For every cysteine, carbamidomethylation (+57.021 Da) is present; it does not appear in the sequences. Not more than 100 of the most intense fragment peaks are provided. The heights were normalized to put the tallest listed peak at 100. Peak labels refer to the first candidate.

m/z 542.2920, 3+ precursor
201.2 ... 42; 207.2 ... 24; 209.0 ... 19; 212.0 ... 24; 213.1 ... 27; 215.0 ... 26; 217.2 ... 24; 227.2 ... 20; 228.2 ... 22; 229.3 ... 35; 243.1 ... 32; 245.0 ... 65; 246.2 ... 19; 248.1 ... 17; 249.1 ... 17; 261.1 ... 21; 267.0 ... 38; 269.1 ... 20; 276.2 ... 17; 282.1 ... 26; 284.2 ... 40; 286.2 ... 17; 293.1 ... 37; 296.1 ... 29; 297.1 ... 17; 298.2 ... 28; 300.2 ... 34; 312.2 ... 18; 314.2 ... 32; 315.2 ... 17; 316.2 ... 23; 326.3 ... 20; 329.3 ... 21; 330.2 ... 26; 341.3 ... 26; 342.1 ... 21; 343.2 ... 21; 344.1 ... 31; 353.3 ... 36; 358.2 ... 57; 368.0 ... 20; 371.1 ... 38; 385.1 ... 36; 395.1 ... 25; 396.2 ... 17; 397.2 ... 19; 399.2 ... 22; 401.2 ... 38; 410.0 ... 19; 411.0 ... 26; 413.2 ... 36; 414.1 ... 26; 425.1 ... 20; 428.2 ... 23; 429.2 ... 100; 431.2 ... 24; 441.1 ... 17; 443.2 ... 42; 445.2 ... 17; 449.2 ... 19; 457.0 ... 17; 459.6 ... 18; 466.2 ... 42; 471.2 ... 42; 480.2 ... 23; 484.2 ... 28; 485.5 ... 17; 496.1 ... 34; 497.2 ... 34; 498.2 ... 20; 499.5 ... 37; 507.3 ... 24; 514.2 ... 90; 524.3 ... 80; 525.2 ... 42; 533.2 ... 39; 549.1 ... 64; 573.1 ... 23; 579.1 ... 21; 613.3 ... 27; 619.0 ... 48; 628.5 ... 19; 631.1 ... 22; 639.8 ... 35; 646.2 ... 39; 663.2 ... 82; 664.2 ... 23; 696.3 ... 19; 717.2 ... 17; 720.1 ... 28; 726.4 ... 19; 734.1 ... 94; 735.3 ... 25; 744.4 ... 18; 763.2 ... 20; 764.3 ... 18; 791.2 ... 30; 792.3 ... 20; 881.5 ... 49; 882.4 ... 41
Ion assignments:
- 276.2: y2+
- 549.1: y5+
- 663.2: y6+
- 734.1: y7+
- 881.5: y8+
- 441.1: y8++
- 201.2: b2+
- 314.2: b3+
- 413.2: b4+
- 484.2: b5+
- 744.4: b7+
- 296.1: b3-H2O+
- 286.2: a3+
- 664.2: y6+ isotope
- 735.3: y7+ isotope
ID: ISIVALFFANGDTEK (very high, 99%)
Formula: C75H117N17O23
Calculated mass: 1623.8508 Da
Precursor error: +2.1 ppm
Matched intensity: 19%
Cleavages seen: 9 of 14
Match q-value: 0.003
Source protein: Ribonucleoside-diphosphate reductase subunit alpha (nrdE, P50620)
Neutral mass: 1623.854 Da

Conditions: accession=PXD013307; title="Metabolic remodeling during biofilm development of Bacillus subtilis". Organism(s): Bacillus subtilis subsp. subtilis NCIB 3610 = ATCC 6051 = DSM 10. The sample: strain: NCIB 3610; material: pellicle biofilm cells; time: 32 h. enzyme=trypsin. Fragmentation mode: HCD. Expect fragment mass errors of up to 0.5 m/z.